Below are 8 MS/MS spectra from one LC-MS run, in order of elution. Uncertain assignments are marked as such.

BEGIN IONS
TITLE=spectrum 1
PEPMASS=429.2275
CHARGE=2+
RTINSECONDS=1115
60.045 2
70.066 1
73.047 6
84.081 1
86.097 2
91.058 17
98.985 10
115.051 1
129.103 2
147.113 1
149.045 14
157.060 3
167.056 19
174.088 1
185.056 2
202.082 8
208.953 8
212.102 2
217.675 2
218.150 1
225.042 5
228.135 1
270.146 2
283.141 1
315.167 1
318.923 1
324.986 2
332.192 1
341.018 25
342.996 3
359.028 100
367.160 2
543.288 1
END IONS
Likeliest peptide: SNLNPNAK
Est. probability: 90%
Peaks accounted for: 60.045 (a1), 70.066 (P immonium), 84.081 (K-17 immonium), 86.097 (L/I immonium), 129.103 (y1-18), 147.113 (y1), 174.088 (a2), 185.056 (b2-17), 202.082 (b2), 218.150 (y2), 315.167 (b3), 332.192 (y3), 543.288 (y5)

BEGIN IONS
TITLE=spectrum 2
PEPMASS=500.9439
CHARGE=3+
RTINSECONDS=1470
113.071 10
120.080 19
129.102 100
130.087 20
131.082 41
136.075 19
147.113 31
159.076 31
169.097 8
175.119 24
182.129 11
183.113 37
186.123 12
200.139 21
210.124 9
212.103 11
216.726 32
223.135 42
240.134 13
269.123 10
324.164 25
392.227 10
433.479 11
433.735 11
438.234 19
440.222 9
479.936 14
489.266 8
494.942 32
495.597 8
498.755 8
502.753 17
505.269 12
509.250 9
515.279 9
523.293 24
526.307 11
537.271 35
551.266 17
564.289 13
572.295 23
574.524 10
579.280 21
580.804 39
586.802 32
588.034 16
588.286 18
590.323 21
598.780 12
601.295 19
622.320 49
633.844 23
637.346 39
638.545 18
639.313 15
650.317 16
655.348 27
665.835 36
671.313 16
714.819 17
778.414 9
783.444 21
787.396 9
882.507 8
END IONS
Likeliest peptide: QVLDYVKEGGHKK
Est. probability: 99%
Peaks accounted for: 129.102 (y1-18), 130.087 (y1-17), 136.075 (Y immonium), 147.113 (y1), 200.139 (a2), 210.124 (b2-18), 392.227 (y7(2+)), 438.234 (b4-18), 494.942 (parent-18(3+)), 523.293 (y9(2+)), 526.307 (y5), 572.295 (y10-17(2+)), 580.804 (y10(2+)), 601.295 (b5-18), 637.346 (y11(2+)), 655.348 (y6), 783.444 (y7), 882.507 (y8)

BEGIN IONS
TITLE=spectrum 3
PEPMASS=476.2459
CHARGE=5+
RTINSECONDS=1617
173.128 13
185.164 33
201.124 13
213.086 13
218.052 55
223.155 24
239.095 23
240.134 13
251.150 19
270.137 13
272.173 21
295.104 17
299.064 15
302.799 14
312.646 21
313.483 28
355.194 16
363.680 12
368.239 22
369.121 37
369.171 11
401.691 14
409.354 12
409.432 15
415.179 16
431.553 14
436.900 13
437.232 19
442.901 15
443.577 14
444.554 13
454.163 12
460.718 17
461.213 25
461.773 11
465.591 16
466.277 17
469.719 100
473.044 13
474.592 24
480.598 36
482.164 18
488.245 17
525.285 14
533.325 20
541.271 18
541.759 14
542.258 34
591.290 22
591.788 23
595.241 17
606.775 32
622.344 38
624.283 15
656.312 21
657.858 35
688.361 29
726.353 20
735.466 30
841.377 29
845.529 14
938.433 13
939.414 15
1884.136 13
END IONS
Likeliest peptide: DDNHIPHLKQKLPDGQHQEK
Est. probability: 90%
Peaks accounted for: 313.483 (y8(3+)), 363.680 (y6(2+)), 415.179 (b7(2+)), 442.901 (b11(3+)), 460.718 (y8-18(2+)), 461.213 (y8-17(2+)), 469.719 (y8(2+)), 480.598 (b12(3+)), 482.164 (b4), 541.271 (y4), 591.290 (b10-17(2+)), 591.788 (b10-17(2+) iso1), 595.241 (b5), 726.353 (y6), 841.377 (y7), 938.433 (y8)

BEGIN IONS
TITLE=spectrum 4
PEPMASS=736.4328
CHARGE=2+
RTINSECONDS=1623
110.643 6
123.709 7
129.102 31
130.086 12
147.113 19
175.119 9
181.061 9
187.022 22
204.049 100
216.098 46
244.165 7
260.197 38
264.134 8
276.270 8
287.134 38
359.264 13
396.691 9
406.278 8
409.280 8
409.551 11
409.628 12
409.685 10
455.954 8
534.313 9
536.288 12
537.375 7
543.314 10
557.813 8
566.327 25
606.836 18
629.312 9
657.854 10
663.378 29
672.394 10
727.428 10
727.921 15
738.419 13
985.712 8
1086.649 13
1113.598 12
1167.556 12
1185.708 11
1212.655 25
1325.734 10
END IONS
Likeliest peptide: SQAVKDRAGSIVLK
Est. probability: 90%
Peaks accounted for: 129.102 (y1-18), 130.086 (y1-17), 147.113 (y1), 216.098 (b2), 260.197 (y2), 287.134 (b3), 359.264 (y3), 606.836 (b12(2+)), 663.378 (b13(2+)), 727.428 (parent-18(2+)), 727.921 (parent-17(2+)), 1086.649 (y10), 1113.598 (b11), 1185.708 (y11), 1212.655 (b12), 1325.734 (b13)

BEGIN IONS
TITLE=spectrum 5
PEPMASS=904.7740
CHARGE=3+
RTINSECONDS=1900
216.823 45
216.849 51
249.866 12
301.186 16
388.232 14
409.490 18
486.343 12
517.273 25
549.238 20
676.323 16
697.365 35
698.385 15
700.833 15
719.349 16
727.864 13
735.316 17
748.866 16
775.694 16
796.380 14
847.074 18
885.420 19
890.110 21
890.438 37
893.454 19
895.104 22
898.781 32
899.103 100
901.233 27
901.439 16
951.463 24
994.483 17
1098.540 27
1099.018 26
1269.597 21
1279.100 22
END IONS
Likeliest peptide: RNSSPRSPTNSSEIFTPAHEENVR
Est. probability: 60%
Peaks accounted for: 388.232 (y3), 517.273 (y4), 700.833 (b13(2+)), 748.866 (b14-17(2+)), 898.781 (parent-18(3+)), 899.103 (parent-17(3+)), 951.463 (y8), 1098.540 (b20(2+)), 1269.597 (b23(2+))

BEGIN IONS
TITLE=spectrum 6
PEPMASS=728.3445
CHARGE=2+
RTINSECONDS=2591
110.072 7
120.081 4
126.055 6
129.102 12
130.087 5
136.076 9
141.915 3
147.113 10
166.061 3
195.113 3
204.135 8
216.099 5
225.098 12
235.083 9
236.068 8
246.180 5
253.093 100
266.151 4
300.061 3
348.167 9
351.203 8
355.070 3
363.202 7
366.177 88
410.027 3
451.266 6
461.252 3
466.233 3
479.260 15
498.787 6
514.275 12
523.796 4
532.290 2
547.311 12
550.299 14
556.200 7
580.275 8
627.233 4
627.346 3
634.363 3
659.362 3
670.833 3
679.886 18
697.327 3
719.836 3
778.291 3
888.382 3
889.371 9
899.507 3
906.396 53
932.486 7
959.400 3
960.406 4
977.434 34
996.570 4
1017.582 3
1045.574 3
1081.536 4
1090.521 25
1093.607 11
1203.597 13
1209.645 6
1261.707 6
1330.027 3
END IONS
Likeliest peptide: DHLIAPNDNDFGK
Est. probability: 99%
Peaks accounted for: 110.072 (H immonium), 120.081 (F immonium), 129.102 (y1-18), 130.087 (y1-17), 147.113 (y1), 204.135 (y2), 225.098 (a2), 235.083 (b2-18), 253.093 (b2), 348.167 (b3-18), 351.203 (y3), 366.177 (b3), 451.266 (a4), 461.252 (b4-18), 466.233 (y4), 479.260 (b4), 532.290 (b5-18), 550.299 (b5), 556.200 (int. PNDND), 580.275 (y5), 670.833 (y12(2+)), 719.836 (parent-17(2+)), 888.382 (y8-18), 889.371 (y8-17), 906.396 (y8), 960.406 (y9-17), 977.434 (y9), 1090.521 (y10), 1203.597 (y11)

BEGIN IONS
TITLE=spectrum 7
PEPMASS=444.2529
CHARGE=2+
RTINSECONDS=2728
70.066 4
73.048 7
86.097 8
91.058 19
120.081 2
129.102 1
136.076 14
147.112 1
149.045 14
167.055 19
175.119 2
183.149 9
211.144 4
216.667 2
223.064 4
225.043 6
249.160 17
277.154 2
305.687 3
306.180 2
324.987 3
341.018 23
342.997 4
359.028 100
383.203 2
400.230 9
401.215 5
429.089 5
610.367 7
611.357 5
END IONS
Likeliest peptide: YLPGVNPK
Est. probability: 70%
Peaks accounted for: 70.066 (P immonium), 86.097 (L/I immonium), 129.102 (y1-18), 136.076 (Y immonium), 147.112 (y1), 249.160 (a2), 277.154 (b2), 306.180 (y6(2+)), 611.357 (y6)

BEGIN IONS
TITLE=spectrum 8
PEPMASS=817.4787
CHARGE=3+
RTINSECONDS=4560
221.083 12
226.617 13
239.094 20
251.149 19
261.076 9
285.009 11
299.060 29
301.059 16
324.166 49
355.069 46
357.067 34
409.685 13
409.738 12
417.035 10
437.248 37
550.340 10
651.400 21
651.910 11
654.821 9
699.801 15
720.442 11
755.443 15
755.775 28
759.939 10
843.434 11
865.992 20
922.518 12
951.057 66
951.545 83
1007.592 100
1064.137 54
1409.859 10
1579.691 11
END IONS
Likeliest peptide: VSHLLGINVTDFTRGILTPRIK
Est. probability: 60%
Peaks accounted for: 251.149 (int. HL), 324.166 (b3), 437.248 (b4), 550.340 (b5), 651.400 (y11(2+)), 720.442 (b7), 755.443 (y20(3+)), 755.775 (y20(3+) iso1), 865.992 (y15(2+)), 951.057 (y17(2+)), 1007.592 (y18(2+)), 1064.137 (y19(2+))

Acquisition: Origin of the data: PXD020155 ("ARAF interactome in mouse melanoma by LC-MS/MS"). Sampled organism(s): Mus musculus. Conditions of this sample: strain: NRAS-mutated mouse melanoma cells; material: cultured melanoma cells; medium: HAM F-12 with 10% fetal bovine serum; extract: anti-ARAF immunoprecipitation, on-bead tryptic digest. Enzyme used for proteolysis: trypsin. Tandem mass spectra were obtained on Q Exactive HF-X by means of HCD fragmentation.